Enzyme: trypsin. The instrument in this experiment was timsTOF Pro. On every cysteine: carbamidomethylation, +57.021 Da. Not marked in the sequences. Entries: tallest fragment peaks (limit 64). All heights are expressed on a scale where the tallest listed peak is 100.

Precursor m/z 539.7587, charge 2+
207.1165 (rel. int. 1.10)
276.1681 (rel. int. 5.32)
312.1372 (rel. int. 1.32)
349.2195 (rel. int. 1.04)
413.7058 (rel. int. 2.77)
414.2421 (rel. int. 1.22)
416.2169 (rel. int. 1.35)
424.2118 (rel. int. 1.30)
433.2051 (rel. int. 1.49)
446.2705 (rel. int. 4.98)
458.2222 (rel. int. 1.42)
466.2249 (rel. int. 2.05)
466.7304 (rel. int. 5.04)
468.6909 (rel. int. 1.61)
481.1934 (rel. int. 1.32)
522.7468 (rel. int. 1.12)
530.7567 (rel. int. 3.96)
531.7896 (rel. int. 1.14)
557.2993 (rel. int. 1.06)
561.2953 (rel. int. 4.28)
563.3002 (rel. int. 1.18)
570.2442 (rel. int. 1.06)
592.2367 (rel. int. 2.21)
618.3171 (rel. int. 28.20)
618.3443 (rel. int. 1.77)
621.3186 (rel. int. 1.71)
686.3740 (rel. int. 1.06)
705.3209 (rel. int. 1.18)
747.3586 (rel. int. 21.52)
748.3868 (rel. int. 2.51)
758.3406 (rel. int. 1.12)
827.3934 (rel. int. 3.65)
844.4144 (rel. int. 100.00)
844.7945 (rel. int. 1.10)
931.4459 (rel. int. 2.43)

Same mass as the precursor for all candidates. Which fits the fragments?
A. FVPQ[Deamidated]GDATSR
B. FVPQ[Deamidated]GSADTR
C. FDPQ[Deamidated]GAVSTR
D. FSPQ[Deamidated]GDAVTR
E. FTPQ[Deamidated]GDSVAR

Choice D (FSPQ[Deamidated]GDAVTR).

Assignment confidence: confident
Marked peaks: 276.17 (y2+) | 413.71 (y8-H2O++) | 446.27 (y4+) | 466.22 (y9++) | 530.76 (p-H2O++) | 561.30 (y5+) | 618.32 (y6+) | 747.36 (y7+) | 827.39 (y8-NH3+) | 844.41 (y8+) | 931.45 (y9+)